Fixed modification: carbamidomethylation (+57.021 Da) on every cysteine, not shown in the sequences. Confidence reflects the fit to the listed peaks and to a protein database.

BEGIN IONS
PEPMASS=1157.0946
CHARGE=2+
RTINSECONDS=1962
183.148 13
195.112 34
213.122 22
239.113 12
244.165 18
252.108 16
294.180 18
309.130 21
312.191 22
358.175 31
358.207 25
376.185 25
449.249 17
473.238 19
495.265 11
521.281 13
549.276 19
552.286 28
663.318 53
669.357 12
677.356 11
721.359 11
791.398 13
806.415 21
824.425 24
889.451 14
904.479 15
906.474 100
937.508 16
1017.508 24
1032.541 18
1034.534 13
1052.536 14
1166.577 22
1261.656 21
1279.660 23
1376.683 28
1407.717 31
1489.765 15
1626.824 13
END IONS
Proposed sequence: [Delta:H(2)C(2)]-VSYPITHIDNIQPGSIGHNPK 85%; anything else 15%
Modifications: an acetaldehyde adduct on the N-terminus | Calculated mass: 2312.1913 Da | Error: -7.2 ppm | Intensity explained: 85% | Backbone bonds with an ion: 14 of 20 | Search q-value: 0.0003 | Taxon: Flavobacterium johnsoniae | Precursor neutral mass: 2312.175 Da | Order not fixed by the main ion series: V1-S2, I5-T6, P13-I16, P20-K21
What each peak is: 244.165 y2, 358.207 y3, 495.265 y4, 552.286 y5, 906.474 y9, 1034.534 y10, 1261.656 y12, 1376.683 y13, 1489.765 y14, 1626.824 y15, 213.122 b2, 376.185 b3, 473.238 b4, 824.425 b7, 937.508 b8, 1052.536 b9, 1166.577 b10, 1279.660 b11, 1407.717 b12, 889.451 y9-NH3, 1017.508 y10-NH3, 195.112 b2-H2O, 358.175 b3-H2O, 669.357 b6-H2O, 806.415 b7-H2O, 239.113 int(TH), 252.108 int(HN), 294.180 int(PIT-H2O), 309.130 int(GHN), 312.191 int(PIT), 449.249 int(PITH), 549.276 int(PGSIGH), 677.356 int(PITHID)

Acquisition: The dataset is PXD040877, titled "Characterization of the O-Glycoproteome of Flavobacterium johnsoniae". Sample: Flavobacterium johnsoniae UW101. Conditions of this sample: strain: UW101; material: soluble fraction; extract: SDS-PAGE gel bands, trypsin digest. Peptides were produced with trypsin as the protease. Spectrometer: Orbitrap Fusion Lumos.